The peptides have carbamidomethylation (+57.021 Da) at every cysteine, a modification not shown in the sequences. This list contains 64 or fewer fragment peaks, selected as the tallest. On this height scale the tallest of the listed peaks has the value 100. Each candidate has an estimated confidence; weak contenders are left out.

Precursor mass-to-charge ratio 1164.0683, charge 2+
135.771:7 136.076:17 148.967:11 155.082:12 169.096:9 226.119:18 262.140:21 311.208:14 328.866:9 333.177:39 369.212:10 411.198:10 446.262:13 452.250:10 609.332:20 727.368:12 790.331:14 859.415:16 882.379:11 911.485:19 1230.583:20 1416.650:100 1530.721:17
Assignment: APGLTTEQIADIEESYYIADK
Probability: 90%
Not ruled out: -
Mods: none; Intensity explained: 73%; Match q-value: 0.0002; Taxon: Trichoplusia ni
Fragment assignments: 136.076 imm(Y) | 155.082 internal PG | 169.096 b2 | 226.119 b3 | 262.140 y2 | 333.177 y3 | 369.212 internal PGLT | 446.262 y4 | 609.332 y5 | 859.415 y7 | 911.485 b9 | 1230.583 y10 | 1416.650 y12

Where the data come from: The study covers Spodoptera frugiperda and Trichoplusia ni. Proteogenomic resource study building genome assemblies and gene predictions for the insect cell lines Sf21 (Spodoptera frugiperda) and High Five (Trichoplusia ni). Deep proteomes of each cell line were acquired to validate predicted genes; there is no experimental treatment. Conditions of this sample: strain: High Five; material: cells; extract: tryptic peptides, high pH reversed-phase prefractionated; method: MaxQuant Andromeda peak list, HCD FTMS. The digestion used trypsin. The software merged each recognised isotope cluster into one peak at charge 1.